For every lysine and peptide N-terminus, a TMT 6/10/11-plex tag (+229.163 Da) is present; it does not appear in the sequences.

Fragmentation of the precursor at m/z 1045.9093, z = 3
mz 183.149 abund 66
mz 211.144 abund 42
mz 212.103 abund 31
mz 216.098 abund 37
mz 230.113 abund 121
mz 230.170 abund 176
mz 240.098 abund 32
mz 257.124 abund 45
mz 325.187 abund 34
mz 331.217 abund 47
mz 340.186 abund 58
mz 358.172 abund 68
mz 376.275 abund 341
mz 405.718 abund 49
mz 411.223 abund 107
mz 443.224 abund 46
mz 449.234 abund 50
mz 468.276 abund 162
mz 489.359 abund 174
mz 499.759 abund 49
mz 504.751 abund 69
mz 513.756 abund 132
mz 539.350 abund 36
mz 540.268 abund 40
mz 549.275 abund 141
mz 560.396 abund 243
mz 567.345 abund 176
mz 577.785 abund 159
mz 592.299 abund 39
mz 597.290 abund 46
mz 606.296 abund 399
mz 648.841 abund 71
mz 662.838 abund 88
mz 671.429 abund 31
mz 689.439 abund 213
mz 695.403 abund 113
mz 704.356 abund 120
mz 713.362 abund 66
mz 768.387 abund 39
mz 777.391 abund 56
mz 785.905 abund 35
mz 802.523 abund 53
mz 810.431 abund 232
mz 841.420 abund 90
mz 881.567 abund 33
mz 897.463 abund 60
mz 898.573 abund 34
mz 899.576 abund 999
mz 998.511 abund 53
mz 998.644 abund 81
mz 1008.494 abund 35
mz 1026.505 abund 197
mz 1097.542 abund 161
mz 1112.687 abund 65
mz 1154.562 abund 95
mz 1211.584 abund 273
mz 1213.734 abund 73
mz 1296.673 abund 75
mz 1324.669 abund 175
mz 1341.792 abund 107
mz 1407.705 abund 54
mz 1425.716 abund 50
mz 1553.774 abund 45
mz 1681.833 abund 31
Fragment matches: 899.576: y6, 606.296: b10++, 376.275: y1, 1211.584: b10, 560.396: y3, 810.431: b5, 689.439: y4, 1026.505: b7, 230.170: whole tag, 567.345: b3, 1324.669: b11, 489.359: y2, 468.276: b2, 1097.542: b8, 577.785: b9++, 549.275: b8++, 513.756: b7++, 230.113: internal TQ, 704.356: b12-H2O++, 695.403: b4, 411.223: internal PIEA, 1341.792: y11, 1154.562: b9, 841.420: b14++, 662.838: b11++, 998.644: y7, 1296.673: a11, 1213.734: y9, 504.751: b7-H2O++, 358.172: internal TQQ, 713.362: b12++, 183.149: internal PI-CO, 1112.687: y8, 897.463: b6, 340.186: internal PIE, 777.391: b13++, 1407.705: b12-H2O, 802.523: y5, 998.511: a7, 1425.716: b12, 449.234: b6++, 405.718: b5++, 331.217: b1, 597.290: b10-H2O++, 257.124: internal QQ, 1553.774: b13, 211.144: internal PI, 540.268: b8-H2O++, 768.387: b13-H2O++, 216.098: internal TN, 539.350: a3, 1008.494: b7-H2O, 881.567: y6-H2O, 671.429: y4-H2O, 212.103: internal TQ-H2O, 1681.833: b14
ID: THVQDSEAGGITQQIGATNVPIEAIK (confidence 99%)
PTMs: only the fixed ones | Chemical formula: C130[13C]8H229N35[15N]2O45 | Error: +2.7 ppm | Share of listed intensity explained: 95% | Cleavages seen: 24 of 25 | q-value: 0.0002 | Stretches of unproven order: G16-A17

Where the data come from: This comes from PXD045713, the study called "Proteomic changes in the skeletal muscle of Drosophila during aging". Organism(s): Drosophila melanogaster. The sample: run type: fraction series; strain: w1118; material: thorax (skeletal muscle), male; mixed conditions: age 1 week and 8 weeks; fraction: 13. Cleaved with trypsin. MS2 spectra: HCD, acquired on Orbitrap Fusion.